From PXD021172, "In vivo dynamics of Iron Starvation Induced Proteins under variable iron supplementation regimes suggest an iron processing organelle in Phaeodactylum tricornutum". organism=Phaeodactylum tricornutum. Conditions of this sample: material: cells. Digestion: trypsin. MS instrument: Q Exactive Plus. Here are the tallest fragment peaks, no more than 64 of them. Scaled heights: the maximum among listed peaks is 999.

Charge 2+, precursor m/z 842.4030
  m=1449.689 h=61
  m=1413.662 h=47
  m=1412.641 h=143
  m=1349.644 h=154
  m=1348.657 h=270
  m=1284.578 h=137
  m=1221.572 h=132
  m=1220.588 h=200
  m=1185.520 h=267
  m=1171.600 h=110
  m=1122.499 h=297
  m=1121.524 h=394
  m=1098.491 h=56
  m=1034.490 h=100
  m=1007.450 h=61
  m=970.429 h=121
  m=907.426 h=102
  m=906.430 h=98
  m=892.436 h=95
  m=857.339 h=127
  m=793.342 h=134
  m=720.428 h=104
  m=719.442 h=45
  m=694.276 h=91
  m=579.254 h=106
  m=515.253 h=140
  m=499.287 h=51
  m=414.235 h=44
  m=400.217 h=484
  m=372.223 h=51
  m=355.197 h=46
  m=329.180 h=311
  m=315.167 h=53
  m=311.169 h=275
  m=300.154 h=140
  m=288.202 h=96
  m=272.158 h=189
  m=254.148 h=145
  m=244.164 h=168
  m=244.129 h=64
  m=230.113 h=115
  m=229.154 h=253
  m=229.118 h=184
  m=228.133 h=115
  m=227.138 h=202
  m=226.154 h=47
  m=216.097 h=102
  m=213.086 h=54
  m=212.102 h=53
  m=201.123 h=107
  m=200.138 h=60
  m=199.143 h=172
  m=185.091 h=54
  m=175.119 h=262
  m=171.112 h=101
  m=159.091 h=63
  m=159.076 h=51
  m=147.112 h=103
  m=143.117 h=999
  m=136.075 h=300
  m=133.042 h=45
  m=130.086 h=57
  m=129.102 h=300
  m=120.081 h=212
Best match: [Carbamidomethyl]-LTGAVSQLYDEM[Oxidation]AGR [90%]
Mods: carbamidomethylation on the N-terminus and oxidation on M12; Molecular formula: C70H114N20O26S; Theoretical neutral mass: 1682.7934 Da; Precursor mass error: -1.2 ppm; Explained intensity: 63%; Backbone bonds with an ion: 11 of 14; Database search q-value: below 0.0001; From protein: 60S ribosomal protein L18a (PTTT1_LOCUS14136, A0A8J9T2G5); Location: 102-116; Stretches of unproven order: E11-G14
Peak annotations:
* 175.12 = y1 +R
* 579.25 = y5
* 694.28 = y6 +D
* 857.34 = y7 +Y
* 970.43 = y8 +L
* 1098.49 = y9 +Q
* 1185.52 = y10 +S
* 1284.58 = y11 +V
* 1412.64 = y13 +GA
* 171.11 = b1 +[Carbamidomethyl]-L
* 272.16 = b2 +T
* 329.18 = b3 +G
* 400.22 = b4 +A
* 499.29 = b5 +V
* 515.25 = y5-CH4SO
* 793.34 = y7-CH4SO
* 906.43 = y8-CH4SO
* 1034.49 = y9-CH4SO
* 1121.52 = y10-CH4SO
* 1220.59 = y11-CH4SO
* 1449.69 = y14-CH4SO
* 254.15 = b2-H2O
* 311.17 = b3-H2O
* 143.12 = a1
* 244.16 = a2
* 372.22 = a4
* 159.08 = internal-TG
* 212.10 = internal-TGA-H2O
* 216.10 = internal-SQ
* 228.13 = internal-GAV
* 230.11 = internal-TGA
* 315.17 = internal-VSQ
* 136.08 = Y immonium
* 907.43 = y8-CH4SO iso1